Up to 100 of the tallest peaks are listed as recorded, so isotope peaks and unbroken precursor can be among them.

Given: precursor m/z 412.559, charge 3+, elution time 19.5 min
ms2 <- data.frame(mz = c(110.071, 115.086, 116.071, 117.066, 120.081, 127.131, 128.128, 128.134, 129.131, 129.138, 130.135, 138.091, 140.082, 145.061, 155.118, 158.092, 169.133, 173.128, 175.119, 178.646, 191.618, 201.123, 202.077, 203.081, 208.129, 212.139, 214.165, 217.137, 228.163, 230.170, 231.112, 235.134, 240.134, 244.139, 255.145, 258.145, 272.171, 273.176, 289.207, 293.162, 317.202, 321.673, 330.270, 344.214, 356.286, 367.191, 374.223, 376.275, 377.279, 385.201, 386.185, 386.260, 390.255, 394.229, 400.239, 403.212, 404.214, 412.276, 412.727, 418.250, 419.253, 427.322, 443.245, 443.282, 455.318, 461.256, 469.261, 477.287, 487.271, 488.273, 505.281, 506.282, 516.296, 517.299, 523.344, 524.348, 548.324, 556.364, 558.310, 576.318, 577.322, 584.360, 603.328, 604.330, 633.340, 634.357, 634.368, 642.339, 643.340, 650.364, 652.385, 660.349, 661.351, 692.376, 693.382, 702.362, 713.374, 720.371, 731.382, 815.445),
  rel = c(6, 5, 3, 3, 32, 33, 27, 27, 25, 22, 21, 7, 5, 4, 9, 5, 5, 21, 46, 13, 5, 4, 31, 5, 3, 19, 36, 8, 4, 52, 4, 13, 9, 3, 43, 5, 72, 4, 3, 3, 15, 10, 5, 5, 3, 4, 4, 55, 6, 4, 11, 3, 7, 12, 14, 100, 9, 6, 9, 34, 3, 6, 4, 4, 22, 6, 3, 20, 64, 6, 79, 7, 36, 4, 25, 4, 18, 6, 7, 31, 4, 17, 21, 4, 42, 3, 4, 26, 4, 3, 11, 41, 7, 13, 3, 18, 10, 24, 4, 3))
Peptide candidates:
1. [TMT6plex]-STSAGSIMPR: secure, 99%
Molecular formula: C48[13C]4H91N14[15N]O17S
Backbone bonds with an ion: 9 of 9
Annotated peaks: y1 (175.119), y2 (272.171), y3 (403.212), y4 (516.296), y5 (603.328), y6 (660.349), y7 (731.382), b1 (317.202), b2 (418.250), b3 (505.281), b4 (576.318), b5 (633.340), b6 (720.371), y1-NH3 (158.092), y2-NH3 (255.145), y3-H2O (385.201), y3-NH3 (386.185), y5-H2O++ (293.162), y6-H2O (642.339), y6-H2O++ (321.673), y7-H2O (713.374), b2-H2O (400.239), b3-H2O (487.271), b4-H2O (558.310), b6-H2O (702.362), b7-H2O (815.445), a1 (289.207), a2 (390.255), a3 (477.287), a4 (548.324), a6 (692.376), GS-CO internal (117.066), GS internal (145.061), SI-CO internal (173.128), SI internal (201.123), GSI-H2O internal (240.134), GSI internal (258.145), intact tag (230.170), reporter ion (127.131), reporter ion (128.128), reporter ion (128.134), reporter ion (129.131), reporter ion (129.138), reporter ion (130.135), y2 isotope (273.176), y3 isotope (404.214), b2 isotope (419.253), b3-H2O isotope (488.273), b3 isotope (506.282), y4 isotope (517.299), b4 isotope (577.322), y5 isotope (604.330), y6-H2O isotope (643.340), y6 isotope (661.351), a6 isotope (693.382)

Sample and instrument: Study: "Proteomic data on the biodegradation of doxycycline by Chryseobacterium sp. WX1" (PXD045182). The origin of the sample is Chryseobacterium sp. P567. The sample: strain: WX1; material: cells; time: 24 h; medium: doxycycline degradation medium. For digestion, trypsin was used. Mass spectrometer Orbitrap Exploris 480, fragmentation HCD.